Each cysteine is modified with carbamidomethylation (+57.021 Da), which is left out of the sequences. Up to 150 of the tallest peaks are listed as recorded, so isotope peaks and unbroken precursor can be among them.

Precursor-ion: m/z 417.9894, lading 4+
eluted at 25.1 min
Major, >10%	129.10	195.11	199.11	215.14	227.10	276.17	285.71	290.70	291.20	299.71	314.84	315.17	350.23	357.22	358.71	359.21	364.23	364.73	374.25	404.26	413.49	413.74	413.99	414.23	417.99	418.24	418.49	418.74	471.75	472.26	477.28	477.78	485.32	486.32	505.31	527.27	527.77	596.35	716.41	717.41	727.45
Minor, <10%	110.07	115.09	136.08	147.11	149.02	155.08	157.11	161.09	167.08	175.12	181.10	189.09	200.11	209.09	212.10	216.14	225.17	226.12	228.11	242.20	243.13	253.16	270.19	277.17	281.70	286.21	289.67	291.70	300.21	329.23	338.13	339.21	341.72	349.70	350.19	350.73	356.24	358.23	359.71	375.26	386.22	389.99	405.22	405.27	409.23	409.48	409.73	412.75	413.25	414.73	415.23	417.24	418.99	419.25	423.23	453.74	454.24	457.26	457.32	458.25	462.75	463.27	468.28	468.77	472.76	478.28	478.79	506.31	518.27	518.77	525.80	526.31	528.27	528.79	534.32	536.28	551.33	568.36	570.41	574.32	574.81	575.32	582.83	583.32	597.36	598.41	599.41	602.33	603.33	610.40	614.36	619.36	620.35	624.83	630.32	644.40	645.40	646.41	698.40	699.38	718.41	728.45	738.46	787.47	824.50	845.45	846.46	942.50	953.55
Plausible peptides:
- RLSKLEPEPNTKTR, almost certain, 99%
Chemical formula: C71H125N23O23; Precursor error: -2.0 ppm; Matched intensity: 82%; Source protein: Syntaxin-18 (STX18, Q9P2W9); Protein positions: 165-178; Taxon: Homo sapiens; Observed mass: 1667.928 Da; Stretches of unproven order: R1-L2
Fragment ions: 157.11 is y(1)-H2O, 175.12 is y(1), 199.11 is int EP-CO, 200.11 is int EP-CO iso1, 209.09 is int EP-H2O, 212.10 is int PN, 215.14 is int LE-CO, 216.14 is int SK, 227.10 is int EP, 228.11 is int EP iso1, 242.20 is a(2), 243.13 is int LE, 253.16 is y(4)++, 270.19 is b(2), 276.17 is y(2), 277.17 is y(2) iso1, 290.70 is b(5)-H2O++, 291.20 is b(5)-H2O++ iso1, 291.70 is b(5)-H2O++ iso2, 299.71 is b(5)++, 300.21 is b(5)++ iso1, 314.84 is y(8)+++, 315.17 is y(8)+++ iso1, 329.23 is a(3), 339.21 is b(3)-H2O, 349.70 is y(6)-H2O++, 357.22 is b(3), 358.23 is b(3) iso1, 358.71 is y(6)++, 359.21 is y(6)++ iso1, 359.71 is y(6)++ iso2, 364.23 is b(6)++, 364.73 is b(6)++ iso1, 404.26 is y(3), 405.27 is y(3) iso1, 412.75 is b(7)++, 413.25 is b(7)++ iso1, 413.49 is prec-H2O++++, 413.74 is prec-NH3++++, 413.99 is prec-NH3++++ iso1, 414.23 is y(7)-H2O++, 414.73 is y(7)-H2O++ iso1, 415.23 is y(7)-H2O++ iso2, 417.99 is prec++++, 418.24 is prec++++ iso1, 418.49 is prec++++ iso2, 418.74 is prec++++ iso3, 423.23 is y(7)++, 462.75 is y(8)-H2O++, 468.28 is int KLEP, 471.75 is y(8)++, 472.26 is y(8)++ iso1, 472.76 is y(8)++ iso2, 477.28 is b(8)++, 477.78 is b(8)++ iso1, 478.28 is b(8)++ iso2, 485.32 is b(4), 486.32 is b(4) iso1, 505.31 is y(4), 506.31 is y(4) iso1, 525.80 is b(9)++, 526.31 is b(9)++ iso1, 527.27 is y(9)-H2O++, 527.77 is y(9)-H2O++ iso1, 528.27 is y(9)-H2O++ iso2, 536.28 is y(9)++, 582.83 is b(10)++, 583.32 is b(10)++ iso1, 598.41 is b(5), 599.41 is b(5) iso1, 602.33 is y(5)-NH3, 603.33 is y(5)-NH3 iso1, 619.36 is y(5), 620.35 is y(5) iso1, 624.83 is b(11)-NH3++, 698.40 is y(6)-H2O, 699.38 is y(6)-NH3, 716.41 is y(6), 717.41 is y(6) iso1, 718.41 is y(6) iso2, 727.45 is b(6), 728.45 is b(6) iso1, 824.50 is b(7), 845.45 is y(7), 846.46 is y(7) iso1, 942.50 is y(8), 953.55 is b(8)

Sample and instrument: Organism of origin: Homo sapiens. The proteins had been digested by trypsin. Fragmentation = HCD.